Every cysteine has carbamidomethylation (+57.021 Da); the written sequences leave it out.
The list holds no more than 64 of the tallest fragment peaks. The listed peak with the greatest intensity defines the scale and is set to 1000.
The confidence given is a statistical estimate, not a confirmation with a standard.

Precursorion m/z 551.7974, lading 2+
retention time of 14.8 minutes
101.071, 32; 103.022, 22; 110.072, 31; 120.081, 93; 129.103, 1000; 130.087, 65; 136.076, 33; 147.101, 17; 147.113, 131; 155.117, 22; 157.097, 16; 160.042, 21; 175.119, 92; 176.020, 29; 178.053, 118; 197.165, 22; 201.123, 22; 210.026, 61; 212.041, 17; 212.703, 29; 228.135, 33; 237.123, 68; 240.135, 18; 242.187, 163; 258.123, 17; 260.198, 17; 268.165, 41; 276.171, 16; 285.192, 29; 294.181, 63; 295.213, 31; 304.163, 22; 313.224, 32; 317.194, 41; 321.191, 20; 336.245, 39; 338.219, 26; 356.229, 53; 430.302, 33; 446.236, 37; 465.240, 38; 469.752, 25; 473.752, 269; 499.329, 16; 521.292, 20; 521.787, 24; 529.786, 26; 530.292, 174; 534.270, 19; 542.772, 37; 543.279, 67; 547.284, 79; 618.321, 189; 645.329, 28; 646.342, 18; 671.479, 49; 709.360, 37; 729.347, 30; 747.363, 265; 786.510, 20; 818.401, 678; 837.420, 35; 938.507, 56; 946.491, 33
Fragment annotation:
  129.103 a1
  157.097 b1
  175.119 y1
  268.165 b2-NH3
  285.192 b2
  317.194 y3
  338.219 b3-H2O
  356.229 b3
  446.236 y4
  465.240 y9-NH3 2+
  473.752 y9 2+
  543.279 parent-NH3 2+
  547.284 y5
  618.321 y6
  729.347 y7-H2O
  747.363 y7
  818.401 y8
  946.491 y9
Top hit: (carb)-LKAEATEAAR - 85%; alternatively other - 15%
Calculated mass: 1101.5778 Da
Error: +2.2 ppm
Explained intensity: 61%
Backbone bonds with an ion: 8 of 9
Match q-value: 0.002
Taxon: Homo sapiens

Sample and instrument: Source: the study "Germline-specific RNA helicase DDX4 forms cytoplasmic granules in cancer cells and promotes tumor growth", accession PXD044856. organism=Homo sapiens. Peptides were generated by digestion with trypsin. Tandem mass spectra were obtained on LTQ Orbitrap Elite by means of HCD fragmentation.